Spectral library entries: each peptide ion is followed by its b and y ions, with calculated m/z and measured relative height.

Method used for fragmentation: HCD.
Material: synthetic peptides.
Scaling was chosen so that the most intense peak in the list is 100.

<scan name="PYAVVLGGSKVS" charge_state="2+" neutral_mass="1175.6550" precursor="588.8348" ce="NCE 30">
<productMz>106.050 205.118 261.123 332.160 333.213 420.245 431.229 477.267 486.779 530.297 534.288 536.313 643.381 647.372 700.403 746.441 757.424 844.456 845.509 916.546 972.551 1079.609</productMz>
<intensity>3 8 69 100 13 4 67 10 5 45 53 17 23 50 5 48 5 9 30 58 13 17</intensity>
<assignment>"y1" "y2" "b2" "b3" "y3" "y4" "b4" "y5" "b10^2" "b5" "y6" "b11^2" "b6" "y7" "b7" "y8" "b8" "b9" "y9" "y10" "b10" "y11"</assignment>
</scan>

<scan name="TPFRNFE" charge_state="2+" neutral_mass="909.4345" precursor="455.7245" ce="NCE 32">
<productMz>148.060 199.108 295.129 308.664 382.198 405.201 565.273 616.320 712.341 763.389 809.394</productMz>
<intensity>15 10 5 3 7 86 22 9 100 3 49</intensity>
<assignment>"y1" "b2" "y2" "b5^2" "b6^2" "y6^2" "y4" "b5" "y5" "b6" "y6"</assignment>
</scan>

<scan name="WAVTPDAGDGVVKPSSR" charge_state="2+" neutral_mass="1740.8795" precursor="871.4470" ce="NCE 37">
<productMz>175.119 258.124 262.151 349.183 357.192 415.248 446.236 458.240 536.791 555.293 574.331 594.304 642.831 673.399 693.355 772.468 829.489 944.516 1001.537 1072.575 1187.601 1284.654 1385.702 1484.770 1555.807</productMz>
<intensity>11 100 3 2 19 3 57 5 8 2 26 1 14 23 6 5 67 6 18 38 11 60 10 5 2</intensity>
<assignment>"y1" "b2" "y2" "y3" "b3" "y8^2" "y4" "b4" "y11^2" "b5" "y5" "y12^2" "y13^2" "y6" "y14^2" "y7" "y8" "y9" "y10" "y11" "y12" "y13" "y14" "y15" "y16"</assignment>
</scan>

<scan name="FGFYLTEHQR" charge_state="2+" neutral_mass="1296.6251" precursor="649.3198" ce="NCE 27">
<productMz>175.119 205.097 303.178 335.667 352.166 392.209 440.236 473.741 515.229 547.275 569.279 575.786 628.313 670.327 729.361 783.411 946.474 995.462 1093.542 1123.521 1150.564</productMz>
<intensity>13 16 10 2 41 10 24 36 9 37 29 39 7 100 2 77 49 5 8 5 9</intensity>
<assignment>"y1" "b2" "y2" "y5^2" "b3" "y6^2" "y3" "y7^2" "b4" "y8^2" "y4" "y9^2" "b5" "y5" "b6" "y6" "y7" "b8" "y8" "b9" "y9"</assignment>
</scan>

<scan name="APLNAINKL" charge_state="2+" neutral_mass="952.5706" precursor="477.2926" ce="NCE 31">
<productMz>132.102 169.097 260.197 374.240 396.224 441.774 467.261 487.324 558.361 672.404 785.488 882.541</productMz>
<intensity>15 80 40 42 43 100 27 22 28 91 53 18</intensity>
<assignment>"y1" "b2" "y2" "y3" "b4" "y8^2" "b5" "y4" "y5" "y6" "y7" "y8"</assignment>
</scan>

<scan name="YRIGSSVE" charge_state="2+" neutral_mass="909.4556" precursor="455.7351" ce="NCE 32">
<productMz>148.060 247.129 320.172 332.674 490.277 577.309 664.341 763.410</productMz>
<intensity>87 9 7 2 7 8 100 34</intensity>
<assignment>"y1" "y2" "b2" "b6^2" "b4" "b5" "b6" "b7"</assignment>
</scan>

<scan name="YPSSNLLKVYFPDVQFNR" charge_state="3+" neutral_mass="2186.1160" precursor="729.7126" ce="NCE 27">
<productMz>175.119 261.123 289.162 348.155 436.230 438.222 452.250 501.785 511.756 549.230 564.289 583.316 656.850 662.314 663.357 706.870 762.890 763.412 775.398 778.384 819.954 875.437 876.454 876.975 903.493 920.491 964.007 1002.562 1012.534 1022.505 1165.625 1185.569 1284.637 1312.694 1412.732</productMz>
<intensity>3 12 2 4 5 52 1 7 18 2 11 3 5 5 19 4 2 6 10 13 2 100 40 4 7 4 28 6 13 22 6 16 7 8 2</intensity>
<assignment>"y1" "b2" "y2" "b3" "y3" "y7^2" "b8^2" "b9^2" "y8^2" "b5" "y4" "b10^2" "b11^2" "b6" "y5" "y11^2" "b13^2" "y12^2" "b7" "y6" "y13^2" "y7" "b15^2" "y14^2" "b8" "y15^2" "y16^2" "b9" "y17^2" "y8" "b10" "y9" "y10" "b11" "y11"</assignment>
</scan>

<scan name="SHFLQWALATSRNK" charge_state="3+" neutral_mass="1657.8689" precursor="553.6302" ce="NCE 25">
<productMz>147.113 225.098 303.172 338.690 372.167 395.233 400.198 435.716 485.251 492.259 504.289 523.791 527.777 587.820 605.337 613.309 644.362 676.374 717.896 789.458 799.389 860.495 870.426 983.510 1046.574</productMz>
<intensity>3 51 7 12 13 21 9 24 3 9 8 3 2 4 29 18 22 41 100 29 15 7 28 7 3</intensity>
<assignment>"y1" "b2" "y5^2" "y6^2" "b3" "y7^2" "b6^2" "b7^2" "b4" "b8^2" "y4" "y9^2" "b9^2" "y10^2" "y5" "b5" "y11^2" "y6" "y12^2" "y7" "b6" "y8" "b7" "b8" "y9"</assignment>
</scan>

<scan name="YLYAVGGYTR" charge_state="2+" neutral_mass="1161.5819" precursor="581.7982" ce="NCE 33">
<productMz>175.119 276.167 277.155 326.674 440.218 496.251 511.255 553.273 652.341 723.378 724.366 886.442 887.430 999.526</productMz>
<intensity>12 2 50 2 14 11 5 70 49 58 10 100 32 9</intensity>
<assignment>"y1" "y2" "b2" "y6^2" "b3" "y4" "b4" "y5" "y6" "y7" "b7" "y8" "b8" "y9"</assignment>
</scan>

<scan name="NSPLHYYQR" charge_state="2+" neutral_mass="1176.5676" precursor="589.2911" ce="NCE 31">
<productMz>175.119 202.082 299.135 303.178 383.685 440.227 466.241 488.754 532.270 549.278 629.304 712.341 766.363 879.447 976.500</productMz>
<intensity>18 16 12 3 74 11 20 100 31 7 58 4 79 24 65</intensity>
<assignment>"y1" "b2" "b3" "y2" "y5^2" "y6^2" "y3" "y7^2" "y8^2" "b5" "y4" "b6" "y5" "y6" "y7"</assignment>
</scan>